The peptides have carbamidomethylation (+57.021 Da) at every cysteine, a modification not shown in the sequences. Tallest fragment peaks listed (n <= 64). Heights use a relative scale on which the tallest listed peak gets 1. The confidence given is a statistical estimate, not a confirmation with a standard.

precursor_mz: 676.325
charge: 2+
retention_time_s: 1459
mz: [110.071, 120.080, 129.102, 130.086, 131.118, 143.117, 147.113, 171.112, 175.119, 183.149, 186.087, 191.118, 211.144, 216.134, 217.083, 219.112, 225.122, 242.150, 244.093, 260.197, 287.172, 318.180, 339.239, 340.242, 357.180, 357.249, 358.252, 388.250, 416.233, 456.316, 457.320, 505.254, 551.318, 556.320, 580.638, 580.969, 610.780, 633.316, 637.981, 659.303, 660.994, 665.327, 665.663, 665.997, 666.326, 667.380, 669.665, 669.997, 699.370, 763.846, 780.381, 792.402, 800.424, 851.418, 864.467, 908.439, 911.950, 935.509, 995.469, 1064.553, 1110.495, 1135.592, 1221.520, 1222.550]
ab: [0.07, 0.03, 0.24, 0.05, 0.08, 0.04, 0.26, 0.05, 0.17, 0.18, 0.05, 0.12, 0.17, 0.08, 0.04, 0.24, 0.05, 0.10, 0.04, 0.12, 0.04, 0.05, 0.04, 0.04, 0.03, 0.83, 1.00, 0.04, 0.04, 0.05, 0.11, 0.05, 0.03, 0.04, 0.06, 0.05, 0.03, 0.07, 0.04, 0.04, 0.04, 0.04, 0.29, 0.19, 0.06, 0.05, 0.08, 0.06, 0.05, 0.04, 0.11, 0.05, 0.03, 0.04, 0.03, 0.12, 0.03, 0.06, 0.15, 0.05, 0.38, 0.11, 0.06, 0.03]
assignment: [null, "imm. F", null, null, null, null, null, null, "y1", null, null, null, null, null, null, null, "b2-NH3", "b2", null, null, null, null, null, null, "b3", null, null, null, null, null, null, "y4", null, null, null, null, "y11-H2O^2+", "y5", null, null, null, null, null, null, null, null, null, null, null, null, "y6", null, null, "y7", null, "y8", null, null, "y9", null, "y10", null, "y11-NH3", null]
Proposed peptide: LQDSGAFQCVAR (secure, 99%)
Modified residues: only the fixed ones | Monoisotopic mass: 1350.6350 Da | Bonds covered: 8 of 11 | Protein match: Inactive tyrosine-protein kinase 7 (PTK7, A0AAA9SE56) | Location: 99-110 | Species: Bos taurus | Measured neutral mass: 1350.635 Da | Residues whose order the peaks leave open: L1-Q2, C9-A11

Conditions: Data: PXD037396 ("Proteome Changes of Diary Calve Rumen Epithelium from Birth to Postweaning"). In terms of species, the sample is from Bos taurus. Experimental condition: strain: Holstein; material: rumen epithelium. The proteins underwent trypsin digestion. Fragmentation by HCD; spectra measured on Q Exactive HF.